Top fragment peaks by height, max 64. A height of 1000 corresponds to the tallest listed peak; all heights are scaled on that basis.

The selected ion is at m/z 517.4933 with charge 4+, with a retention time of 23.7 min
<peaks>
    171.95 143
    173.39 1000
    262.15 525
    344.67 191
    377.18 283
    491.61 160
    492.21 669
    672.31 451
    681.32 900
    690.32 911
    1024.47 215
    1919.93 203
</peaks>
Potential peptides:
- WREEGEVHPATSPVDN[Deamidated]SR, probability 60%
Observed mass: 2065.944 Da
Ion assignments:
<peaks>
    171.95 143 <n/a>
    173.39 1000 <n/a>
    262.15 525 <y2>
    344.67 191 <y6++>
    377.18 283 <y3>
    491.61 160 <n/a>
    492.21 669 <y4>
    672.31 451 <n/a>
    681.32 900 <b12-H2O++>
    690.32 911 <b12++>
    1024.47 215 <n/a>
    1919.93 203 <n/a>
</peaks>

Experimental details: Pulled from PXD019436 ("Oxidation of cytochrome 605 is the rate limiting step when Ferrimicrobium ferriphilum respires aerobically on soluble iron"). The sample is from Ferrimicrobium acidiphilum DSM 19497. Digestion protease: trypsin. Acquired on Orbitrap Fusion with HCD.